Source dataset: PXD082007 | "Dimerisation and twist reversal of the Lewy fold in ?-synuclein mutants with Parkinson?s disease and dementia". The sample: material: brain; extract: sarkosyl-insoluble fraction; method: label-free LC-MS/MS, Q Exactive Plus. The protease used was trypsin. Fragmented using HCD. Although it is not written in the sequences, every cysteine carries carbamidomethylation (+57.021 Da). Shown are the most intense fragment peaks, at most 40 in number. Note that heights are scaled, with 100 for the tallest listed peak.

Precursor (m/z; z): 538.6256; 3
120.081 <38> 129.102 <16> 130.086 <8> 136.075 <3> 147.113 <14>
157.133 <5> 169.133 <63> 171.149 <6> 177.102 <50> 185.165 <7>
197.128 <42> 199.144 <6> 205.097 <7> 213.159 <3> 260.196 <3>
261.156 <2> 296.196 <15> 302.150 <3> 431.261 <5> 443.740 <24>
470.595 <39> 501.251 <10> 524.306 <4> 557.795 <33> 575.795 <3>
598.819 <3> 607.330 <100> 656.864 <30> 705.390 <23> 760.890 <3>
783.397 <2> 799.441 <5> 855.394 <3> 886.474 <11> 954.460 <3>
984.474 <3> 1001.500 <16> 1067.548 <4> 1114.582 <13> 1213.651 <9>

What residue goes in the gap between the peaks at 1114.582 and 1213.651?
The observed gap, 99.069, agrees with the residue mass of valine (V), 99.068.

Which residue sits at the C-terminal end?
K, that is, lysine.

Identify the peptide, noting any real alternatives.
* GFPVVLDSPRDGNLK (99%)

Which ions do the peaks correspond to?
120.081 is immonium F | 129.102 is y_1-18 | 130.086 is y_1-17 | 147.113 is y_1 | 169.133 is internal-PV-28 | 171.149 is internal-VV-28 | 177.102 is a_2 | 185.165 is internal-VL-28 | 197.128 is internal-PV | 199.144 is internal-VV | 205.097 is b_2 | 213.159 is internal-VL | 260.196 is y_2 | 296.196 is internal-PVV | 302.150 is b_3 | 431.261 is y_4 | 443.740 is y_8(2+) | 470.595 is y_13(3+) | 501.251 is y_9(2+) | 524.306 is internal-PVVLD | 557.795 is y_10(2+) | 598.819 is y_11-17(2+) | 607.330 is y_11(2+) | 656.864 is y_12(2+) | 705.390 is y_13(2+) | 799.441 is y_7 | 886.474 is y_8 | 984.474 is y_9-17 | 1001.500 is y_9 | 1114.582 is y_10 | 1213.651 is y_11